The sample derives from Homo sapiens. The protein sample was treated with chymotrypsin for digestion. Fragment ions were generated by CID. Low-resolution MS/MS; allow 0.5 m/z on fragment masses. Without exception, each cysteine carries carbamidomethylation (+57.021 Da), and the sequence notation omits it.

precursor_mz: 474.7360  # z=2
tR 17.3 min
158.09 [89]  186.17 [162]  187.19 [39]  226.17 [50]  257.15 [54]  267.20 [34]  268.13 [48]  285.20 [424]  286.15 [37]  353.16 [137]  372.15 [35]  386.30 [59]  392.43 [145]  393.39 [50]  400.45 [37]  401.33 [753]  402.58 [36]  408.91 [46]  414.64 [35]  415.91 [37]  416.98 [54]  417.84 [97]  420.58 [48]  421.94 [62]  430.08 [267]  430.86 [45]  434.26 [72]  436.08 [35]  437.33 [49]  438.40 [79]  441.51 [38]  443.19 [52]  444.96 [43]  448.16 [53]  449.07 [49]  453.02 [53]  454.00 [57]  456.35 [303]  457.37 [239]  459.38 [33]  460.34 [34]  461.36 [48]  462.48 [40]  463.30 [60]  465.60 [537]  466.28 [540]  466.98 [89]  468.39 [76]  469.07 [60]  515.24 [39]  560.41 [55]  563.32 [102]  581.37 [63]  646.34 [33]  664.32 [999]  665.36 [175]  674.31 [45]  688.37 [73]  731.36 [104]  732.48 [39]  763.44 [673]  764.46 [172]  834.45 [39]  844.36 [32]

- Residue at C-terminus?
  Alanine (A).

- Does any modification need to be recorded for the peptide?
  No, none to report.

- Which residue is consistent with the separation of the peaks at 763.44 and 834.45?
  Gap of 71.01 observed, consistent with residue mass 71.04 for alanine (A).

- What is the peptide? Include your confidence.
  NAVTESEKA (secure)

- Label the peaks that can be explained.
  434.26 = y4, 563.32 = y5, 664.32 = y6, 763.44 = y7, 834.45 = y8, 417.84 = y8^2+, 186.17 = b2, 285.20 = b3, 386.30 = b4, 515.24 = b5, 731.36 = b7, 646.34 = y6-H2O, 267.20 = b3-H2O, 268.13 = b3-NH3, 158.09 = a2, 257.15 = a3, 465.60 = precursor-H2O^2+, 665.36 = y6 13C, 732.48 = b7 13C, 764.46 = y7 13C

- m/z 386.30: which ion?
  For m/z 386.30, the assignment is b4: the first 4 residues (NAVT), charge 1+.

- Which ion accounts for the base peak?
  The peak at m/z 664.32 belongs to y6, i.e. the last 6 residues (TESEKA), charge 1+.